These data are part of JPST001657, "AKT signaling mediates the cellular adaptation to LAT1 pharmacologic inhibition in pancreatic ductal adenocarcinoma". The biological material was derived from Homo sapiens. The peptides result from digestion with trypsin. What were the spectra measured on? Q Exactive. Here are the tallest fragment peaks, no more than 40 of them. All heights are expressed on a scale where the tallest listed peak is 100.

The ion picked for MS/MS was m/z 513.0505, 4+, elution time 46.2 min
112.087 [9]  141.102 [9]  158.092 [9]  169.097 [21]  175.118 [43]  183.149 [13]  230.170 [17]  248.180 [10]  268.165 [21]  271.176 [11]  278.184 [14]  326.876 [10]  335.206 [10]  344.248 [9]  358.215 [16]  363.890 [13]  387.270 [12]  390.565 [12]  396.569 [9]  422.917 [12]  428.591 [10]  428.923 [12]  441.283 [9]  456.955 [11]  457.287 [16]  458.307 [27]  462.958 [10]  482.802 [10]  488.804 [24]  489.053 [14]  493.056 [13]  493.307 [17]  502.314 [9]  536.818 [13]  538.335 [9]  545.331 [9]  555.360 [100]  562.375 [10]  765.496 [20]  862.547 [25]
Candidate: [TMT6plex]-RPQRPRS[Phospho]PPLPAVIR
Estimated confidence: very likely
Chemical formula: C85[13C]4H155N29[15N]O23P; Bonds covered: 6 of 14; Protein's organism: Homo sapiens; Neutral mass: 2048.173 Da; Order not fixed by the main ion series: R1-S7, P9-L10, V13-I14
Fragment matches: y5 555.360 | y1 175.118 | y4 458.307 | y8 862.547 | PAV internal 268.165 | PA internal 169.097 | y7 765.496 | whole tag 230.170 | y5++ 278.184 | y3 387.270 | y2-NH3 271.176 | y1-NH3 158.092 | y4-NH3 441.283 | PA-CO internal 141.102 | b7-H3PO4++ 545.331 | y5-NH3 538.335 | imm R-NH3 112.087